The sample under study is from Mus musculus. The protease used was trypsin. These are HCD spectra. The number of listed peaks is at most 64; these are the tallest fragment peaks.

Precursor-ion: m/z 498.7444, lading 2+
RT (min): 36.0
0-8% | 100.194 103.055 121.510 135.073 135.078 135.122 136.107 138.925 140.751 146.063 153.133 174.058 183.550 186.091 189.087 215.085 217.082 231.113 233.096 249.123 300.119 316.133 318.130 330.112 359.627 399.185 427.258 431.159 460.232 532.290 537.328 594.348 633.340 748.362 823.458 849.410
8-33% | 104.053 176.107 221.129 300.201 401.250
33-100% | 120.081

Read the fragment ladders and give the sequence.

The precursor is at m/z 498.7444, its charge is 2+, and its neutral mass is 995.474 Da.

y ladder as read from the C-terminus, with water plus a proton (19.018) as the base:
y1 153.133: +134.115 = K(+6.02)
y2 300.201: +147.068 = F
y3 401.250: +101.049 = T
y4 532.290: +131.040 = M
y5 633.340: +101.050 = T
y6 748.362: +115.022 = D
y7 849.410: +101.048 = T
What remains between the final y ion and the whole peptide (MH+)? 147.07 = F

Matched to FTDTMTFK[Label:13C(6)], 995.473 Da calc.

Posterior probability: 99%
Fragment matches: {"120.081": "immonium F", "221.129": "a2", "401.250": "y3", "300.201": "y2", "104.053": "immonium M", "135.122": "y1-H2O", "849.410": "y7", "153.133": "y1", "748.362": "y6", "249.123": "b2", "136.107": "y1-NH3", "300.119": "internal TDT-H2O", "231.113": "b2-H2O", "532.290": "y4", "217.082": "internal TD", "189.087": "internal TD-CO", "233.096": "internal TM", "215.085": "internal TM-H2O", "318.130": "internal TDT", "633.340": "y5"}